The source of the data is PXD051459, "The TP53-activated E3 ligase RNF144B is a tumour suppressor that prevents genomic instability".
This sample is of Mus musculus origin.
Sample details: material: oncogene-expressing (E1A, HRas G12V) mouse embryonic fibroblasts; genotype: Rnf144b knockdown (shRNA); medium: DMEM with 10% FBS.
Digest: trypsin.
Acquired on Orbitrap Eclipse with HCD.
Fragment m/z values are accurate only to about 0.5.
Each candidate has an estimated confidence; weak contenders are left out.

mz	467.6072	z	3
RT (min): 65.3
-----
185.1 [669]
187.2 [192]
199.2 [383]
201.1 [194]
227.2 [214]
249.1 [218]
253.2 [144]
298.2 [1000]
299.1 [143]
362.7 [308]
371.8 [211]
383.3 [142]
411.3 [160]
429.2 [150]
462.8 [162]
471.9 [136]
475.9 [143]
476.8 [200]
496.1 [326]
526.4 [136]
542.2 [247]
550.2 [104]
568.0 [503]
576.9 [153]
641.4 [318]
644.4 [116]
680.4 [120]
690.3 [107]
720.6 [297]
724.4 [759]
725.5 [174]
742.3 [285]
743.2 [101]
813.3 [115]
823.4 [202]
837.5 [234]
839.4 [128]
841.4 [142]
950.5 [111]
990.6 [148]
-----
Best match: ALLLPGHHLVTVM
Reliability: confident, 99%
Calculated mass: 1399.8010 Da; Precursor mass error: -0.9 ppm; Intensity explained: 39%; Protein's organism: Mus musculus; Measured neutral mass: 1399.800 Da; Peptide ends: one end was not made by the enzyme
Peak annotations: 249.1 y2 | 990.6 y9 | 496.1 y9^2+ | 185.1 b2 | 298.2 b3 | 411.3 b4 | 839.4 b8 | 476.8 b9^2+ | 526.4 b10^2+ | 576.9 b11^2+ | 568.0 b11-18^2+ | 383.3 a4